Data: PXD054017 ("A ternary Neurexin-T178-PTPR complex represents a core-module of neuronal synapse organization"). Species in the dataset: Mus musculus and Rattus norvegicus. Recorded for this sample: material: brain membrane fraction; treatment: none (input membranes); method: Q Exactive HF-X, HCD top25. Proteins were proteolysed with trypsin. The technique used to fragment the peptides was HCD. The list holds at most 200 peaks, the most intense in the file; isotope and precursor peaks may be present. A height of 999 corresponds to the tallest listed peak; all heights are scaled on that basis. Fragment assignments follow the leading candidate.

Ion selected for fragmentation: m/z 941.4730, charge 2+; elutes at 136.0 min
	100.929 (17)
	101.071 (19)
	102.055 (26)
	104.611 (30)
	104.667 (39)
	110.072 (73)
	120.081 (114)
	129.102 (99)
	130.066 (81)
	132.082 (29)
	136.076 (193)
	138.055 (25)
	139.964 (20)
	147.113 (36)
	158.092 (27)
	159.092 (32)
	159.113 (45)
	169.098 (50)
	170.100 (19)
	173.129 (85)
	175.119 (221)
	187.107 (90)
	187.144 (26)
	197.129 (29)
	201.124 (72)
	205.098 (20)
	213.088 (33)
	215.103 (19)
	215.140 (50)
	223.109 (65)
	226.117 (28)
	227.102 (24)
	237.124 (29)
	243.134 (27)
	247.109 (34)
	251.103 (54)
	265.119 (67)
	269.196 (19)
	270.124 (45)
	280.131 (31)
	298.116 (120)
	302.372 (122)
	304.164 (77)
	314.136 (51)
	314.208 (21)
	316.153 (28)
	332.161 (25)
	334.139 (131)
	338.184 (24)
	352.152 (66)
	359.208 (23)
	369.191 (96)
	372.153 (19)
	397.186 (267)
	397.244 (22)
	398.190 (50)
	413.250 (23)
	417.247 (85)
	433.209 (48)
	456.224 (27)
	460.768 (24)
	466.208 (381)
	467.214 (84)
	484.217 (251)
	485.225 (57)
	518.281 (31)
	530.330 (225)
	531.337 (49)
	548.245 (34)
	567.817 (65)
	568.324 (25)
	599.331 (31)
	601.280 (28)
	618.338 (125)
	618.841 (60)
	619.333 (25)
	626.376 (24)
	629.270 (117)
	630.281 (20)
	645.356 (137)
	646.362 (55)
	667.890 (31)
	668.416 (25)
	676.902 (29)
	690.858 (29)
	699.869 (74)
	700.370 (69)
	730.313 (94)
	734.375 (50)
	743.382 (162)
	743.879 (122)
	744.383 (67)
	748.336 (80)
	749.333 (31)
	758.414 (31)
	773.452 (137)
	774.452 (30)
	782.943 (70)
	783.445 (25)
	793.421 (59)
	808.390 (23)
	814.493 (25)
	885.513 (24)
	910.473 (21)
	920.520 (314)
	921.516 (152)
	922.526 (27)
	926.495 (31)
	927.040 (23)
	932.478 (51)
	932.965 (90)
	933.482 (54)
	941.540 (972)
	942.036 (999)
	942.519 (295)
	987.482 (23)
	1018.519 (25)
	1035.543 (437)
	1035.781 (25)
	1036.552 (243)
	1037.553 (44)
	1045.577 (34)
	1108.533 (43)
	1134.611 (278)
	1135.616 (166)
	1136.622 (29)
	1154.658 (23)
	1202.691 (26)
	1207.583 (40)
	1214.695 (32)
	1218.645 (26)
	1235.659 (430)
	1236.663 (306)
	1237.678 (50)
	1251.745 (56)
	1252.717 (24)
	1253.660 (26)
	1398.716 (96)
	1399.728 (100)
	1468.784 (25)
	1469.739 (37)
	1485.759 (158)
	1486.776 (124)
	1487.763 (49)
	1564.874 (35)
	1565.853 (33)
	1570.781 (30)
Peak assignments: y1 at 175.119, y2 at 304.164, y3 at 417.247, y4 at 530.330, y5 at 645.356, y6 at 773.452, y7 at 920.520, y7^2+ at 460.768, y8 at 1035.543, y8^2+ at 518.281, y9 at 1134.611, y9^2+ at 567.817, y10 at 1235.659, y10^2+ at 618.338, y11 at 1398.716, y11^2+ at 699.869, y12 at 1485.759, y12^2+ at 743.382, b2 at 298.116, b3 at 397.186, b4 at 484.217, b6 at 748.336, y1-NH3 at 158.092, y8-NH3 at 1018.519, y10-NH3 at 1218.645, y11-H2O^2+ at 690.858, y12-H2O^2+ at 734.375, b4-H2O at 466.208, b5-H2O at 629.270, b6-H2O at 730.313, a2 at 270.124, a3 at 369.191, a4 at 456.224, parent-H2O^2+ at 932.478, parent-NH3^2+ at 932.965, internal-VS-CO at 159.113, internal-VS-H2O at 169.098, internal-TV-CO at 173.129, internal-VS at 187.107, internal-TV at 201.124, internal-VD at 215.103, internal-LE-CO at 215.140, internal-SY-CO at 223.109, internal-YT-CO at 237.124, internal-LE at 243.134, internal-YT-H2O at 247.109, internal-SY at 251.103, internal-YT at 265.119, internal-TVD at 316.153, internal-SYT-H2O at 334.139, internal-SYT at 352.152, immonium Q at 101.071, immonium E at 102.055, immonium F at 120.081, immonium Y at 136.076, immonium W at 159.092, b3 isotope at 398.190, b4-H2O isotope at 467.214, b4 isotope at 485.225, y4 isotope at 531.337, y9^2+ isotope at 568.324, y10^2+ isotope at 618.841, y10^2+ 2nd isotope at 619.333, b5-H2O isotope at 630.281, y5 isotope at 646.362, y11^2+ isotope at 700.370, y12^2+ isotope at 743.879, y12^2+ 2nd isotope at 744.383, b6 isotope at 749.333, y6 isotope at 774.452, y7 isotope at 921.516, y7 2nd isotope at 922.526, parent-NH3^2+ isotope at 933.482, y8 isotope at 1036.552, y8 2nd isotope at 1037.553, y9 isotope at 1135.616, y9 2nd isotope at 1136.622, y10 isotope at 1236.663, y10 2nd isotope at 1237.678, y11 isotope at 1399.728, y12 isotope at 1486.776, y12 2nd isotope at 1487.763
Proposed peptides:
  [Gln->pyro-Glu]-QWVSYTVDFKDILER: 0.99
Calculated monoisotopic mass: 1880.9309 Da
Precursor mass error: +0.3 ppm
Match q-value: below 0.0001
Organism: Mus musculus
Observed mass: 1880.931 Da